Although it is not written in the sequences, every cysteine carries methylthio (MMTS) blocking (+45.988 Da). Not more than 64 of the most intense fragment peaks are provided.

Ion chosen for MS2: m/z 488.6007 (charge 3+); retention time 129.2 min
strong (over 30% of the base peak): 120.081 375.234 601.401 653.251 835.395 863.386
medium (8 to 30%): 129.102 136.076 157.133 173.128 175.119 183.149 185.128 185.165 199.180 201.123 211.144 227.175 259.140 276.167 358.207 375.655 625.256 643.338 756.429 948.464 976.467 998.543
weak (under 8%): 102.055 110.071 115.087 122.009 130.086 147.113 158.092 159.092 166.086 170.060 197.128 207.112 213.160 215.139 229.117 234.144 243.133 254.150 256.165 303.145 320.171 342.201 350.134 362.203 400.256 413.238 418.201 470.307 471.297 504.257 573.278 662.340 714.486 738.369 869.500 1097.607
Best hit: YRPSCPIILVTR (confident, 99%)
PTMs: only the fixed ones; Molecular formula: C65H110N18O16S2; Monoisotopic mass: 1462.7789 Da; Error: +1.0 ppm; Intensity explained: 70%; Bonds covered: 9 of 11; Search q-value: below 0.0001; Observed mass: 1462.780 Da
Annotated peaks: 601.401 (y5) | 653.251 (b5) | 375.234 (y3) | 863.386 (b7) | 835.395 (a7) | 175.119 (y1) | 625.256 (a5) | 199.180 (int. II-CO) | 183.149 (int. PI-CO) | 375.655 (b6^2) | 211.144 (int. PI) | 259.140 (y2-NH3) | 173.128 (int. VT-CO) | 276.167 (y2) | 227.175 (int. II) | 201.123 (int. VT) | 136.076 (imm Y) | 976.467 (b8) | 185.165 (int. LV-CO) | 358.207 (y3-NH3) | 714.486 (y6) | 158.092 (y1-NH3) | 320.171 (b2) | 303.145 (b2-NH3) | 504.257 (b4) | 213.160 (int. LV) | 470.307 (y4-H2O)

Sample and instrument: The origin of the sample is Saccharomyces cerevisiae. Sample conditions: material: whole cell lysate, affinity pulldown eluate; medium: YPD; time: mid-exponential phase. Proteins were cut into peptides with trypsin. Tandem mass spectra were obtained on Q Exactive.